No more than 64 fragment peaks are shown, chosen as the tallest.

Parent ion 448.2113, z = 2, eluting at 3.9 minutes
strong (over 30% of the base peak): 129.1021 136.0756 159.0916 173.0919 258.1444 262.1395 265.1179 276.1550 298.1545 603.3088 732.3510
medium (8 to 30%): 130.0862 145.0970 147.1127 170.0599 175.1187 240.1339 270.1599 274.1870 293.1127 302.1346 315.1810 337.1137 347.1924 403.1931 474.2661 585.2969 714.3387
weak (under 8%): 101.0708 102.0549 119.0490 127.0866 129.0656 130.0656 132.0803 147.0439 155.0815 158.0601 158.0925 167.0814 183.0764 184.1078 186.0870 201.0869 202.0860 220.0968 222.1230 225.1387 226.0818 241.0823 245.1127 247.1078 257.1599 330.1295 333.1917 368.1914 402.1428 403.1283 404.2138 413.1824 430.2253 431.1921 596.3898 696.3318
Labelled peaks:
102.0549: E immonium
136.0756: Y immonium
158.0925: y1-17
175.1187: y1
257.1599: y2-17
265.1179: a2
274.1870: y2
293.1127: b2
330.1295: internal EEA
474.2661: y4
585.2969: y5-18
603.3088: y5
714.3387: y6-18
732.3510: y6
Possible sequences:
1. YEEAEVR (98%)
PTMs: none | Formula: C38H58N10O15 | Precursor mass error: -0.3 ppm | Share of listed intensity explained: 38% | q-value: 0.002 | Measured neutral mass: 894.408 Da

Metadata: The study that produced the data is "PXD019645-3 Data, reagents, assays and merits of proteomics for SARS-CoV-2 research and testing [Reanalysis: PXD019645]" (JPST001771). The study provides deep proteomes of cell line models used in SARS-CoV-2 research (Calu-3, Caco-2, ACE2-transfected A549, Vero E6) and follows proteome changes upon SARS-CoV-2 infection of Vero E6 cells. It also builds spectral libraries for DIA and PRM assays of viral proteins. The sample: material: cells. The digest was prepared with trypsin. The experiment used Orbitrap Fusion Lumos as its mass spectrometer.